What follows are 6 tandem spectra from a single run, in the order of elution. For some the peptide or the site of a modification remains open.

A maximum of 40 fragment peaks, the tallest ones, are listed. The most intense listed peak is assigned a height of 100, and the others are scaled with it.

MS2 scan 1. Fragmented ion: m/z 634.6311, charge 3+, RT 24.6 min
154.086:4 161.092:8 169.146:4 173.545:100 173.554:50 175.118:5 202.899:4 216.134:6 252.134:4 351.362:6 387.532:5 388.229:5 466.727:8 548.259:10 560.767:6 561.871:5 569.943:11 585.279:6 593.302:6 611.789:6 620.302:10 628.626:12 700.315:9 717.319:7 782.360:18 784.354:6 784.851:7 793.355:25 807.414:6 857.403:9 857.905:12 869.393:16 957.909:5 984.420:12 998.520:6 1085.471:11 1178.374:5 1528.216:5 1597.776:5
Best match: TSKWEK(cam)TDSFSC(cam)NVR
How sure: 60%
Not ruled out: TSKWE(cam)KTDSFSC(cam)NVR (confidence 15%)
Neutral mass: 1900.871 Da
Ion assignments, taking the likeliest candidate: 161.092 -> a2, 175.118 -> y1, 252.134 -> b4++, 388.229 -> y3, 548.259 -> y4, 560.767 -> b9++, 628.626 -> precursor-H2O+++, 700.315 -> y11++, 782.360 -> y6, 784.354 -> y12-H2O++, 784.851 -> y12-H2O++ iso1, 793.355 -> y12++, 857.403 -> y13++, 857.905 -> y13++ iso1, 869.393 -> y7, 984.420 -> y8, 1085.471 -> y9

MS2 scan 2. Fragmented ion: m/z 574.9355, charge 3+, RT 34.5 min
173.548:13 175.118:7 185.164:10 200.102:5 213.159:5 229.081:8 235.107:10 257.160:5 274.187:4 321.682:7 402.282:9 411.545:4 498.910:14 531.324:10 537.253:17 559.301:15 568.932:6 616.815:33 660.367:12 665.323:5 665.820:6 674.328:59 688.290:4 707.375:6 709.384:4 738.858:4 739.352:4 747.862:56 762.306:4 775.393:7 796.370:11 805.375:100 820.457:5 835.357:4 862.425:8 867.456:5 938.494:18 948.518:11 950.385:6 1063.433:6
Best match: (fo)-ADFEDRVSDEEKVR
How sure: 85%
Formula: C71H111N21O29 | Precursor mass error: -0.6 ppm | Neutral mass: 1721.785 Da
Ion assignments: 175.118 -> y1, 257.160 -> y2-NH3, 274.187 -> y2, 321.682 -> y5-H2O++, 402.282 -> y3, 531.324 -> y4, 559.301 -> y9++, 568.932 -> precursor-H2O+++, 616.815 -> y10++, 660.367 -> y5, 762.306 -> b6, 775.393 -> y6, 862.425 -> y7, 1063.433 -> b9

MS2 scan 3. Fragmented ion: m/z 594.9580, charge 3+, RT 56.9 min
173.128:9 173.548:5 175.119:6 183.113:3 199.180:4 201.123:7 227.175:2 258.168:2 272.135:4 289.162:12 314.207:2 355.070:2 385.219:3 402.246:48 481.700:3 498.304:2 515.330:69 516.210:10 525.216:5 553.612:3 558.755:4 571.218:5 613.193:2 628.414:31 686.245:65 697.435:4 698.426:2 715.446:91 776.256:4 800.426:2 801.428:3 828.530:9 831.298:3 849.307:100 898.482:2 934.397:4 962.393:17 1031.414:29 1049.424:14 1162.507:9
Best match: not identified
Neutral mass: 1781.852 Da

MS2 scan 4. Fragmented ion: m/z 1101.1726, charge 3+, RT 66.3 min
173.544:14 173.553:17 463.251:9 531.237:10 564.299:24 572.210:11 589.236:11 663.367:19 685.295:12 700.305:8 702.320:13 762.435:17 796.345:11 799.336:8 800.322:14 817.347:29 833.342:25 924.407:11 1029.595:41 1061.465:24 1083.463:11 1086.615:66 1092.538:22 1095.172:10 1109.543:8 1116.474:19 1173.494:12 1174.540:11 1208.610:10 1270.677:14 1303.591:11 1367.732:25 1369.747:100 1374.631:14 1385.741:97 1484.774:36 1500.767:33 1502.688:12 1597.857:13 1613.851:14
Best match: LRPTFEMAYVC(cam)MAEVQAEIHQYEEAER via the M+1 peak
How sure: 90%
Formula: C143H218N38O46S3 | Neutral mass: 3300.496 Da (M+1 peak)
Ion assignments: 531.237 -> y8++, 796.345 -> y6, 924.407 -> y7, 1061.465 -> y8, 1095.172 -> precursor-NH3+++, 1109.543 -> b9, 1174.540 -> y9, 1208.610 -> b10, 1303.591 -> y10, 1374.631 -> y11, 1502.688 -> y12

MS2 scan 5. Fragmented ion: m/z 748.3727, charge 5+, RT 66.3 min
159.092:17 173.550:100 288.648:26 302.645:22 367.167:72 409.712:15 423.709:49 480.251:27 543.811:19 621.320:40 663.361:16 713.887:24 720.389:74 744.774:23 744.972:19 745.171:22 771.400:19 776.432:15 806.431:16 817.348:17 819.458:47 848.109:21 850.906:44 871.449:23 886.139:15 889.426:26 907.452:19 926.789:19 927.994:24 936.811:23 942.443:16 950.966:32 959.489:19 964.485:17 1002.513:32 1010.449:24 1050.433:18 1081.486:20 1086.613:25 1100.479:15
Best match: HLESHELLLDC(cam)YDKEIMDILNEHLLDKLC(cam)K via the M+1 peak
How sure: 90%
Formula: C163H262N42O52S3 | Neutral mass: 3736.827 Da (M+1 peak)
Ion assignments: 302.645 -> b5++, 367.167 -> b6++, 423.709 -> b7++, 480.251 -> b8++, 744.774 -> precursor-NH3^5, 744.972 -> precursor-NH3^5 iso1, 745.171 -> precursor-NH3^5 iso2, 776.432 -> y6, 871.449 -> y14++, 926.789 -> y22+++, 927.994 -> y15++, 959.489 -> b8, 964.485 -> y23+++

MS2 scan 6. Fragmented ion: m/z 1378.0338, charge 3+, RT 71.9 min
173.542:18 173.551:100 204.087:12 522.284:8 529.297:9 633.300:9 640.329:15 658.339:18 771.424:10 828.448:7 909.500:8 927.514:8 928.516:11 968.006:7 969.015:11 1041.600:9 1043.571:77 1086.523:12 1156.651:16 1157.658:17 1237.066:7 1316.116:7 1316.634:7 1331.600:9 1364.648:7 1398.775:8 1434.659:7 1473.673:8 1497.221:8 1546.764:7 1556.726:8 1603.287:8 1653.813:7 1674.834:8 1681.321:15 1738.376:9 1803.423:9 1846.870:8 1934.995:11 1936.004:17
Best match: TGLSGLEIGVLVNN(deam)VGMSYEYPEYFLEIPDLDNTIKK
How sure: 35%
Not ruled out: TGLSGLEIGVLVN(deam)NVGMSYEYPEYFLEIPDLDNTIKK (confidence 35%); TGLSGLEIGVLVNNVGMSYEYPEYFLEIPDLDNTIKK via the M+1 peak (confidence 10%)
Neutral mass: 4131.080 Da
Ion assignments, taking the likeliest candidate: 522.284 -> y9++, 529.297 -> b6, 640.329 -> b7-H2O, 658.339 -> b7, 771.424 -> b8, 828.448 -> b9, 909.500 -> b10-H2O, 927.514 -> b10, 928.516 -> y8-H2O, 968.006 -> y16++, 1043.571 -> y9, 1156.651 -> y10, 1157.658 -> y10 iso1, 1398.775 -> y12, 1497.221 -> y25++, 1546.764 -> y26++, 1603.287 -> y27++, 1681.321 -> y29++, 1934.995 -> y16, 1936.004 -> y16 iso1

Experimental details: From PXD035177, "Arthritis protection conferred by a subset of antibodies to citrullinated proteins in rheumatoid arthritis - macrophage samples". This one is from Mus musculus. Conditions of this sample: material: macrophage protein extract; treatment: LPS stimulation overnight; dose: 500 ng/ml LPS; extract: immunoprecipitation with biotinylated monoclonal antibody. Digestion: trypsin. Note that the data were acquired on Orbitrap Fusion Lumos with HCD fragmentation.